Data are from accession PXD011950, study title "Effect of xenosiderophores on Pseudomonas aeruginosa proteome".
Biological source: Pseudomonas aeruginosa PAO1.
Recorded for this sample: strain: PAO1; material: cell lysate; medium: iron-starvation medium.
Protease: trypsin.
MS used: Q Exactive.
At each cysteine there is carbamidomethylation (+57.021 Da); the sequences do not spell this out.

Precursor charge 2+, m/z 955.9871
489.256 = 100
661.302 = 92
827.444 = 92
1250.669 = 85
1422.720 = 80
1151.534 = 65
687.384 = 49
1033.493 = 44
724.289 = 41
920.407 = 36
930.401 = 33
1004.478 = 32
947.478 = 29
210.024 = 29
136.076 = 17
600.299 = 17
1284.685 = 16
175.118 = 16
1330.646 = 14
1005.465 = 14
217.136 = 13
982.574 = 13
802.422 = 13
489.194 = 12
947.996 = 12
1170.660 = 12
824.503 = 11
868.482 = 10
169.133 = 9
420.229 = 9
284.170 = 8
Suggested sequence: AADLLVERLPGDGDWAGR
ID confidence: fairly high, 90%
Mods: none; Molecular formula: C83H131N25O27; Error: -2.6 ppm; Protein's organism: Pseudomonas aeruginosa; Residues the ladder does not order: A1-D3, L4-E7, P10-D12, G13-D14, W15-G17
Interpreted peaks: [(175.118, "y1"), (489.256, "y4"), (661.302, "y6"), (930.401, "y9"), (600.299, "y11²⁺"), (827.444, "y15²⁺"), (868.482, "b8"), (1250.669, "b12"), (1422.720, "b14"), (947.478, "p-NH3²⁺")]